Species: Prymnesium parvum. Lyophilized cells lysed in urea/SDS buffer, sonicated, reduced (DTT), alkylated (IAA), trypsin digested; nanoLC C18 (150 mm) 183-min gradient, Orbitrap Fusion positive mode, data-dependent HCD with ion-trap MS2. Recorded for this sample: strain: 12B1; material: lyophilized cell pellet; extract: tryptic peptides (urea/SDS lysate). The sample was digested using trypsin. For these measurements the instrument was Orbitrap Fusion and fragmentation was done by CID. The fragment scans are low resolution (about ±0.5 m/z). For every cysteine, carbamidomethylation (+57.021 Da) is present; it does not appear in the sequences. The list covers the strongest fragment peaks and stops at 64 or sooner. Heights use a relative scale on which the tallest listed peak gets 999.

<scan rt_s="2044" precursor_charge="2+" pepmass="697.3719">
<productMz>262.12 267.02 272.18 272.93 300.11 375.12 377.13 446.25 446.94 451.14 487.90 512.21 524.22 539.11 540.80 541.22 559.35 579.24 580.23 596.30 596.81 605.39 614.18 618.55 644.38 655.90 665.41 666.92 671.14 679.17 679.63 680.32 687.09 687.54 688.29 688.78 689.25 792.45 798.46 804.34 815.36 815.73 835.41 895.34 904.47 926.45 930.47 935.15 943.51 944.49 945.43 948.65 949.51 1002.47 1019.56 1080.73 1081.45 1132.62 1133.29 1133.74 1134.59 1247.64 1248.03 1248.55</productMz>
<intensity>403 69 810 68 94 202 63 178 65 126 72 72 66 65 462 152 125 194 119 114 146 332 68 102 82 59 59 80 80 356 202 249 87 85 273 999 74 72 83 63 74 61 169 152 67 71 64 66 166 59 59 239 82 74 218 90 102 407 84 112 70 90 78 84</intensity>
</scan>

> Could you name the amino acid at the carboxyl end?
Lysine, symbol K.

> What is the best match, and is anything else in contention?
ALEHQQQIAIDK (99%)

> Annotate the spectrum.
  262.12 y2+
  375.12 y3+
  446.25 y4+
  451.14 b4+
  540.80 y9++
  559.35 y5+
  579.24 b5+
  596.30 y10-H2O++
  605.39 y10++
  687.54 y6+
  688.78 parent-H2O++
  798.46 y7-NH3+
  815.36 y7+
  835.41 b7+
  926.45 y8-NH3+
  930.47 b8-H2O+
  943.51 y8+
  944.49 y8+ iso1
  1002.47 b9-NH3+
  1019.56 b9+
  1132.62 b10+
  1247.64 b11+

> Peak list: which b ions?
b4, b5, b7, b9, b10 and b11.